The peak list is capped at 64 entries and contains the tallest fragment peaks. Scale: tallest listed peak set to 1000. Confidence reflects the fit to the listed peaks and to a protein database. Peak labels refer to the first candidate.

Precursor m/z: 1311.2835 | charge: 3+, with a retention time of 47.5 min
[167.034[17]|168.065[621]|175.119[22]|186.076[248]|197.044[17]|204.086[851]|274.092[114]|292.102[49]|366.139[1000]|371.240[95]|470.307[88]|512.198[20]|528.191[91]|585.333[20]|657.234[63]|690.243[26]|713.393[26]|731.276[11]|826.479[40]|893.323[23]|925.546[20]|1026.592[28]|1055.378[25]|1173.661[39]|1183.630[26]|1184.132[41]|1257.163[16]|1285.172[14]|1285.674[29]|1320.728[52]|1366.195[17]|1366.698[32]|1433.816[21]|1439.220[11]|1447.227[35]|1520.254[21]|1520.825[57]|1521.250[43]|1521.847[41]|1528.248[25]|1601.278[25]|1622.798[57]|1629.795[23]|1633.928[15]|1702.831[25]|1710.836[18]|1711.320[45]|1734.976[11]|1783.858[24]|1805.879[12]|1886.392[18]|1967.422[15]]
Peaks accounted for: 175.119 = y1, 371.240 = y3, 470.307 = y4, 585.333 = y5, 713.393 = y6, 826.479 = y7, 925.546 = y8, 1026.592 = y9, 1173.661 = y10, 1320.728 = y11, 1433.816 = y12, 1633.928 = y14, 1734.976 = y15, 168.065 = ox HexNAc-2H2O, 186.076 = ox HexNAc-H2O, 204.086 = ox HexNAc, 366.139 = ox HexHexNAc, 512.198 = ox HexHexNAcFuc, 528.191 = ox Hex2HexNAc, 1183.630 = Y1^2, 1285.172 = Y2^2, 1366.195 = Y3^2, 1447.227 = Y4^2, 1528.248 = Y5^2, 1184.132 = Y1^2 13C, 1285.674 = Y2^2 13C, 1366.698 = Y3^2 13C
Plausible peptides:
- VSNQTLSLFFTVLQDVPVR, glycosylated (about 1769 Da of glycan, composition uncertain): 90%

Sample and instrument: Digestion protease: trypsin. Fragmentation = HCD.